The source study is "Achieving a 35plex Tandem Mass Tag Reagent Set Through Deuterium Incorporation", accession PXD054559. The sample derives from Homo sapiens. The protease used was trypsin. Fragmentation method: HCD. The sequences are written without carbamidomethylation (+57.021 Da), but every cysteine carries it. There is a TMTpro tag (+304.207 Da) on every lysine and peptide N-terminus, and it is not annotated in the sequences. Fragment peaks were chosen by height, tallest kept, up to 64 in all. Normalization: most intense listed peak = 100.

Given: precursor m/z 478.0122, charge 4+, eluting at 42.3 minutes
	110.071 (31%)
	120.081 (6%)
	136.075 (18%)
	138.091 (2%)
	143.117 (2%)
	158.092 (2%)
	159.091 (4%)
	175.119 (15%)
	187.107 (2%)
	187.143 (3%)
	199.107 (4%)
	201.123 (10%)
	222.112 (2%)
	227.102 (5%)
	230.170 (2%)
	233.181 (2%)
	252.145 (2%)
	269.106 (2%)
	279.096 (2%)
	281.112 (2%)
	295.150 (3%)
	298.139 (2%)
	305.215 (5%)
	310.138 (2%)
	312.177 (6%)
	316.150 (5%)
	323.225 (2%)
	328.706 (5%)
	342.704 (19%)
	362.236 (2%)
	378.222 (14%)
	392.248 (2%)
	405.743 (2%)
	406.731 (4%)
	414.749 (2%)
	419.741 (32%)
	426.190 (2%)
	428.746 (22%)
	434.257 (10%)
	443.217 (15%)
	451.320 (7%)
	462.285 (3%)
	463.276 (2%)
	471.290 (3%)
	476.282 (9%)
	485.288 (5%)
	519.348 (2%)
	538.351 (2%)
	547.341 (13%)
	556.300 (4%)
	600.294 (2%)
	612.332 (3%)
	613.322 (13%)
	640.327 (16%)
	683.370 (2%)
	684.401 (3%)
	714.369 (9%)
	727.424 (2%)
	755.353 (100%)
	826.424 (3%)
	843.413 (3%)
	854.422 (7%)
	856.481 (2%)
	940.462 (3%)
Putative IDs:
* EIHATIPETGLMHR (99%)
Modifications: only the fixed ones
Formula: C77[13C]7H138N22[15N]2O24S
Theoretical neutral mass: 1908.0212 Da
Precursor error: -0.8 ppm
Explained intensity: 52%
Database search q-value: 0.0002
Observed mass: 1908.020 Da
Residues the ladder does not order: none
Fragment matches: b5-H2O²⁺ 419.741, imm H 110.071, b5²⁺ 428.746, b3²⁺ 342.704, y3 443.217, y1 175.119, b4²⁺ 378.222, b2 547.341, y5 613.322, b1 434.257, y6 714.369, b6-H2O²⁺ 476.282, y2 312.177, b6²⁺ 485.288, internal-PE 227.102, intact tag 305.215, y4 556.300, internal-PE-CO 199.107, b3 684.401, y2-NH3 295.150, y7 843.413, y8 940.462, a2 519.348, b5 856.481, y1-NH3 158.092, y3²⁺ 222.112, y3-NH3 426.190, internal-MH 269.106